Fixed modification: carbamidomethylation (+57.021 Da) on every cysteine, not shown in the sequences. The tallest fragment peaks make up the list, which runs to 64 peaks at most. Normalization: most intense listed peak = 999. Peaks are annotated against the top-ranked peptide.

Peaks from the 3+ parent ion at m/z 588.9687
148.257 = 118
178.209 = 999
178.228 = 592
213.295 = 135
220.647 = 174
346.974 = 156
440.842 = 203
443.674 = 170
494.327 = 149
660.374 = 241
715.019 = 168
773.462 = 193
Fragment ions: 660.374 y5 | 773.462 y6
Suggested sequence: LTDNQTSTMIK[GG]ATAR, tentative
Measured neutral mass: 1763.884 Da

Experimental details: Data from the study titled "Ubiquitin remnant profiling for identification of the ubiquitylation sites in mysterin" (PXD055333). Taxonomy: Homo sapiens. Conditions of this sample: strain: HEK293T; material: cells; genotype: mysterin wild type overexpression; extract: K-ε-GG ubiquitin remnant peptide enrichment. Digestion of the proteins employed trypsin. Instrument used: Orbitrap Fusion Lumos. Fragmentation used: HCD.